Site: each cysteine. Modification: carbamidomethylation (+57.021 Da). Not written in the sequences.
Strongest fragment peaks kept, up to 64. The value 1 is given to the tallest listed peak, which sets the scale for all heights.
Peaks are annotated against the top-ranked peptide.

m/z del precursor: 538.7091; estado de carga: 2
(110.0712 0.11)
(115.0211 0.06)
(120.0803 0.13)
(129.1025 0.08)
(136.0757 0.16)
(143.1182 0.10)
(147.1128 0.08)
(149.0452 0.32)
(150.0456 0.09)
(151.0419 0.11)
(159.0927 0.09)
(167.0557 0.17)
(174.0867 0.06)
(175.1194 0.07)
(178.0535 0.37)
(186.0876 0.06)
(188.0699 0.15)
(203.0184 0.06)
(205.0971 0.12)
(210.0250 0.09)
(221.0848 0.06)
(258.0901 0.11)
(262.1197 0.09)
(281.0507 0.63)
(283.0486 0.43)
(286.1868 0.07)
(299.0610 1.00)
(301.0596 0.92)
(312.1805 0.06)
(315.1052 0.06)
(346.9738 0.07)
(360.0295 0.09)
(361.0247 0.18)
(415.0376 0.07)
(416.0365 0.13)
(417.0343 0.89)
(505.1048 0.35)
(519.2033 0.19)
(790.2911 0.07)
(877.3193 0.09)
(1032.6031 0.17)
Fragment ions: 159.0927 is imm W, 186.0876 is b2, 205.0971 is y1, 262.1197 is y2, 519.2033 is y4
Sequences that fit:
  ANDQEPCGW, more likely than not

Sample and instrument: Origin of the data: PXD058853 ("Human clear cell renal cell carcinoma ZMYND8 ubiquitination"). The sample is from Homo sapiens. Proteins were digested with trypsin. The mass spectrometer was LTQ Orbitrap Elite. Charge deconvolution was applied to those fragments whose charge was readable.